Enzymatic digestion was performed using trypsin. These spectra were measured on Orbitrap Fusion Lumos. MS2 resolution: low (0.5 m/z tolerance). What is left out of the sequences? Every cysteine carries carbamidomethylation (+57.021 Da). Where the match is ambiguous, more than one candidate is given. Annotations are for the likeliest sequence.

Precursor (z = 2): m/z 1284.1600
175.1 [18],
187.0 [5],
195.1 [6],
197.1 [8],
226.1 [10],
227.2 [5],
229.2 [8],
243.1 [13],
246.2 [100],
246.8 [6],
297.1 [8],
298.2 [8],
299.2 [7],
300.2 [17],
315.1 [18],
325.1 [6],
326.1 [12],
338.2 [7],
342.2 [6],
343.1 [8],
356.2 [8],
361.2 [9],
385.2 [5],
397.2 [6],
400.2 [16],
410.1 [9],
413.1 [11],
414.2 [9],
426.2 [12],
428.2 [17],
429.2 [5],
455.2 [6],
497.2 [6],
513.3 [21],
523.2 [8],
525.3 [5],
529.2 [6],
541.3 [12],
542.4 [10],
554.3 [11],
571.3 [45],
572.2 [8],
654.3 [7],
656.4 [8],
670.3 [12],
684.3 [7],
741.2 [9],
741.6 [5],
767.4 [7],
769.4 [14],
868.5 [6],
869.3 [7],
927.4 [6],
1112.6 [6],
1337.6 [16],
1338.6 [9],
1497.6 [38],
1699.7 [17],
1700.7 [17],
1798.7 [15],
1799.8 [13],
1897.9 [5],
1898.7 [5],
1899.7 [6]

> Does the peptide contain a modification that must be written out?
Negative.

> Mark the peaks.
{"y1": 175.1, "y2": 246.2, "y3": 361.2, "y5": 571.3, "y6": 684.3, "y10": 1112.6, "y12": 1337.6, "y13": 1497.6, "y15": 1699.7, "y16": 1798.7, "y17": 1897.9, "b3": 315.1, "b4": 428.2, "b5": 541.3, "b6": 670.3, "b7": 769.4, "b8": 868.5, "y3-H2O": 343.1, "y5-NH3": 554.3, "b3-H2O": 297.1, "b4-H2O": 410.1, "b5-H2O": 523.2, "a4": 400.2, "a5": 513.3, "a9": 927.4, "b4 isotope": 429.2, "y5 isotope": 572.2, "y12 isotope": 1338.6, "y15 isotope": 1700.7, "y16 isotope": 1799.8, "y17 isotope": 1898.7}

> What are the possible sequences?
KGEILEVVSDCPQSINNIPLDAR
Posterior probability: 99%
Could also be: none close